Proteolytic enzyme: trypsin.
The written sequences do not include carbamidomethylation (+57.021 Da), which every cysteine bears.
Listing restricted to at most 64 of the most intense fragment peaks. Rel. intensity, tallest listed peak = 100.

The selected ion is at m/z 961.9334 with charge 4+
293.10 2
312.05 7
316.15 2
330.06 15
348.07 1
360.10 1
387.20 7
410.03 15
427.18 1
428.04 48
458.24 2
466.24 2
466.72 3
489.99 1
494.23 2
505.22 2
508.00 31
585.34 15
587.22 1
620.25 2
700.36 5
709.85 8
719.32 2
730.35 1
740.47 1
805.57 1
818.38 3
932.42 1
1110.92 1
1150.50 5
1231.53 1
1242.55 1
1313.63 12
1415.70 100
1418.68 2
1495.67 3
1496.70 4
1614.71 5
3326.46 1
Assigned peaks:
- 505.22: y4
- 620.25: y5
- 719.32: y6
- 818.38: y7
- 466.24: y8²⁺
- 1614.71: y14
- 1150.50: b11
- 730.35: b7-H2O
- 1231.53: b12-H2O
Peptide candidates:
1. M[+15.9949]TIGTDLDTADVVEEMGAEHVPCPVDDIVVDEDNK | 55%
Observed mass: 3843.704 Da